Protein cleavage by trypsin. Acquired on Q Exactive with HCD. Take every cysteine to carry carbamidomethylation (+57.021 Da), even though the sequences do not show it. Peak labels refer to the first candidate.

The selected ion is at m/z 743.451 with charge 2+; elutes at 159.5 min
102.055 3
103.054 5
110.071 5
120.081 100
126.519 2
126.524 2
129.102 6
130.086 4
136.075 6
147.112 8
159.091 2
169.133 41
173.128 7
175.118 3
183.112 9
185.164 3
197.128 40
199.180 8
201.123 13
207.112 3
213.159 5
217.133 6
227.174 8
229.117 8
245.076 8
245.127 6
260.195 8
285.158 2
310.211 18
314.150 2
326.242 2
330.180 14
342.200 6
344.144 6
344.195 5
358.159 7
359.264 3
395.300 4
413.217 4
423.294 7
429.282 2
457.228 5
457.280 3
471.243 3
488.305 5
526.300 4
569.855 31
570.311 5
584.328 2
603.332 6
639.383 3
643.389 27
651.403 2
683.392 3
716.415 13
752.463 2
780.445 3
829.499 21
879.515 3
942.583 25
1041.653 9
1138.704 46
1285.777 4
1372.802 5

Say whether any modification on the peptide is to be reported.
No, none to report.

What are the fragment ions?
{"147.11": "y(1) +K", "260.20": "y(2) +L", "359.26": "y(3) +V", "488.31": "y(4) +E", "603.33": "y(5) +D", "716.42": "y(6) +L", "829.50": "y(7) +L", "942.58": "y(8) +I", "1041.65": "y(9) +V", "1138.70": "y(10) +P", "569.86": "y(10)^2", "1285.78": "y(11) +F", "643.39": "y(11)^2", "1372.80": "y(12) +S", "201.12": "b(2) +IS", "129.10": "y(1)-H2O", "130.09": "y(1)-NH3", "183.11": "b(2)-H2O", "330.18": "b(3)-H2O", "526.30": "b(5)-H2O", "639.38": "b(6)-H2O", "752.46": "b(7)-H2O", "173.13": "a(2)", "169.13": "PV-CO internal", "185.16": "VI-CO internal", "197.13": "PV internal", "199.18": "IL-CO internal", "213.16": "VI internal", "217.13": "FP-CO internal", "227.17": "IL internal", "229.12": "LD internal", "245.08": "DE internal", "245.13": "FP internal", "310.21": "PVI internal", "326.24": "VIL internal", "342.20": "LLD internal", "344.14": "DEV internal", "344.20": "FPV internal", "358.16": "LDE internal", "423.29": "PVIL internal", "457.23": "LDEV internal", "457.28": "FPVI internal", "471.24": "LLDE internal", "651.40": "PVILLD internal", "102.06": "imm E", "120.08": "imm F"}

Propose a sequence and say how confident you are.
ISFPVILLDEVLK [99%]

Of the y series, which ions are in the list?
y1, y2, y3, y4, y5, y6, y7, y8, y9, y10, y11 and y12.

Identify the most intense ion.
At m/z 120.081 the ion is imm F, which denotes the immonium ion of phenylalanine.